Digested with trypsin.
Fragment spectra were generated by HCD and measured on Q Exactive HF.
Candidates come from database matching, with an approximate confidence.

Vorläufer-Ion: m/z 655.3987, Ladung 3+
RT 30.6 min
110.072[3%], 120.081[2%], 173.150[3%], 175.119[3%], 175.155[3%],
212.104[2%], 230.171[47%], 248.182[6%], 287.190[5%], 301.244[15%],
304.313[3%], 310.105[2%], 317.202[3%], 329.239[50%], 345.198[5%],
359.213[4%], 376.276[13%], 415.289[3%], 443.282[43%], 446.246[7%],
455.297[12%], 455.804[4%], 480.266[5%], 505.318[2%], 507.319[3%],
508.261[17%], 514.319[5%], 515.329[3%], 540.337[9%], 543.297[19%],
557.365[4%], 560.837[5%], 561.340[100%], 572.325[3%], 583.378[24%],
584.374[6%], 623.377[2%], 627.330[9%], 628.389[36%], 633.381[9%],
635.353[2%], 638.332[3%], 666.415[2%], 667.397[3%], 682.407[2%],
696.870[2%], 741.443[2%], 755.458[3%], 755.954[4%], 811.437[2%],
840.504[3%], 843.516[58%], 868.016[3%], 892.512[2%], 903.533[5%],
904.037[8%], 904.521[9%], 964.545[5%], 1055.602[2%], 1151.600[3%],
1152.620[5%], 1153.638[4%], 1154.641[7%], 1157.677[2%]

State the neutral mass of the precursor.
1963.174 Da; that is (m/z − 1.00728) times 3.

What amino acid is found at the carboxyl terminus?
Lysine, K.

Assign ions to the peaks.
{"y1": 376.276, "y2": 505.318, "y4": 633.381, "y6": 843.516, "y8": 1055.602, "y10^2+": 755.458, "b1": 287.190, "b5^2+": 455.297, "b7^2+": 561.340, "b9^2+": 666.415, "PK[+229.1629]PD internal": 667.397, "intact tag": 230.171, "y10^2+ isotope": 755.954}

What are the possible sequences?
[+229.1629]-GPAPK[+229.1629]PDPLAGEK[+229.1629]
Est. probability: 98%

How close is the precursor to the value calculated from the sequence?
A theoretical m/z of 655.3976 puts the error at +1.6 ppm.

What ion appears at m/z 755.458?
What appears at m/z 755.458 is y10^2+, namely the last 10 residues (PKPDPLAGEK), charge 2+.

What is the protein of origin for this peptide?
CD2-associated protein (Cd2ap, F1LRS8), residues 347 to 359.

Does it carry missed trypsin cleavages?
Zero missed sites.